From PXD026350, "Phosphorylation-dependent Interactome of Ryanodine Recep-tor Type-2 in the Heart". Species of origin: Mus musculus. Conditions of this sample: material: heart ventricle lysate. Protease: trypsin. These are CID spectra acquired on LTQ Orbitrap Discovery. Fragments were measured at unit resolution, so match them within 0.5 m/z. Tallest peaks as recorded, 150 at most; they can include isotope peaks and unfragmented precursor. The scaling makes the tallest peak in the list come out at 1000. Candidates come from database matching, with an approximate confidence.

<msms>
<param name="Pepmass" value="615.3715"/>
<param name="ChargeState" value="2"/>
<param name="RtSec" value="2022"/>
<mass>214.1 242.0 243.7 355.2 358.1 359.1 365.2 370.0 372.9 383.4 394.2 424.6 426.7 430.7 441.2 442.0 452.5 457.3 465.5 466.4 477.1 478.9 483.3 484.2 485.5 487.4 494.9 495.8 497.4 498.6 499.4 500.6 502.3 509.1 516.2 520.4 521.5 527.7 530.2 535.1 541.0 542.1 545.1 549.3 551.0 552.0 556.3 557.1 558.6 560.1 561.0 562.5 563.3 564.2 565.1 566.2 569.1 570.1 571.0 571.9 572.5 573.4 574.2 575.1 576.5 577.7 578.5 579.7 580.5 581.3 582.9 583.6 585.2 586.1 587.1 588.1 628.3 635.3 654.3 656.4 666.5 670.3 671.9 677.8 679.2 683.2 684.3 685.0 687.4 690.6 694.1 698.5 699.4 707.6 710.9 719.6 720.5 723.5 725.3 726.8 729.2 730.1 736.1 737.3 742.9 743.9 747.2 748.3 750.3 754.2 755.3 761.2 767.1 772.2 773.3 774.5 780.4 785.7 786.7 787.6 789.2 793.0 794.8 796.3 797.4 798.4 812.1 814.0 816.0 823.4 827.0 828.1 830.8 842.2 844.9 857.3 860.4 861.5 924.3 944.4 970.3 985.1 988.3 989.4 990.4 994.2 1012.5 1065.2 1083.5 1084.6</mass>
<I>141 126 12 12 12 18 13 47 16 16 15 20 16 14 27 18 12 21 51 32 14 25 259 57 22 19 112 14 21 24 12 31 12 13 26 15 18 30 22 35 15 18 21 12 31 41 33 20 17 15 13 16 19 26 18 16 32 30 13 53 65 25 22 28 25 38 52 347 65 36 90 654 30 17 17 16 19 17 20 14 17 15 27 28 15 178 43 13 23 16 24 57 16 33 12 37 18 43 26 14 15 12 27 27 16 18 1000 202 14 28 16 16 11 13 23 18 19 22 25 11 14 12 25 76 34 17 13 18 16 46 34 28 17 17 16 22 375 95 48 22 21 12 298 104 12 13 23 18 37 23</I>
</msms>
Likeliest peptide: (cam)-ALKIPAM(ox)TIAK
ID confidence: 0.80
Could also be: anything else, probability 0.20
Identified fragments:
| m/z | ion |
|---|---|
| 747.2 | y7+ |
| 860.4 | y8+ +I |
| 988.3 | y9+ +K |
| 494.9 | y9++ |
| 242.0 | b2+ +(cam)-AL |
| 370.0 | b3+ +K |
| 483.3 | b4+ +I |
| 1012.5 | b9+ |
| 214.1 | a2+ |
| 484.2 | b4+ 13C |
| 748.3 | y7+ 13C |
| 861.5 | y8+ 13C |
| 989.4 | y9+ 13C |